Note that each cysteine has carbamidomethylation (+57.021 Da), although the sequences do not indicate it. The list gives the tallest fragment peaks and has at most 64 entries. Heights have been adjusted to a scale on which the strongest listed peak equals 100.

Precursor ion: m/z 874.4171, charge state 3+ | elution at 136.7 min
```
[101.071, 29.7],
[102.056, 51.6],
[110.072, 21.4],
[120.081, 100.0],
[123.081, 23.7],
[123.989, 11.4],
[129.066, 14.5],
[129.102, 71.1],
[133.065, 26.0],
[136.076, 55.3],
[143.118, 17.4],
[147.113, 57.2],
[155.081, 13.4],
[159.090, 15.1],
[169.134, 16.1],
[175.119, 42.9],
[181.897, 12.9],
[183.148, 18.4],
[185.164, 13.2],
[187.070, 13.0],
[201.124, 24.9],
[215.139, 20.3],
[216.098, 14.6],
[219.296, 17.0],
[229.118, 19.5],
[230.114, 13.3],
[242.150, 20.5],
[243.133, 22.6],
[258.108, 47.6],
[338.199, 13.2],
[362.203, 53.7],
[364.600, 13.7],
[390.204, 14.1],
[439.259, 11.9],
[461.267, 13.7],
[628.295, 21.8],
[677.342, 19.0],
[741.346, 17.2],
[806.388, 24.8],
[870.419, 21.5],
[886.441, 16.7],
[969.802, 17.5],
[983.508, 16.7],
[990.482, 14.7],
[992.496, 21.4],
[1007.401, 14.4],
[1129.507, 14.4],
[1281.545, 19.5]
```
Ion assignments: 147.113 = y1; 362.203 = y3; 461.267 = y4; 677.342 = y6; 806.388 = y7; 992.496 = y9; 1281.545 = y11; 243.133 = b2; 870.419 = b7; 983.508 = b8; 129.102 = y1-H2O; 102.056 = a1; 215.139 = a2; 101.071 = Q immonium
ID: ELIQEEQIQEVECSVESEVSQK selected as M+1
ID confidence: 90%
Also possible: nothing close
Theoretical neutral mass: 2619.2222 Da; Cleavages seen: 10 of 21; Neutral mass: 2620.229 Da (M+1 peak)

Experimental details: The sample analysed here came from Homo sapiens. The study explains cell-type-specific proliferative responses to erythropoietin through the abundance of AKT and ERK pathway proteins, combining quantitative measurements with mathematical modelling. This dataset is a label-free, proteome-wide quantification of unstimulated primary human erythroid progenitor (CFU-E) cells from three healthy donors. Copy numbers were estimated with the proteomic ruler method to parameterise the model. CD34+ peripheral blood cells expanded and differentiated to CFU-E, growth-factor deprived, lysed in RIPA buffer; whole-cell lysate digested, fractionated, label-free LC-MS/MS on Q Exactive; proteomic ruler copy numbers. Sample details: strain: primary erythroid progenitor (CFU-E) cells; material: whole cell lysate; clinical group: healthy donor; treatment: unstimulated, growth factor deprived; method: label-free LC-MS/MS, Q Exactive. Protease used: trypsin. Method used for fragmentation: HCD.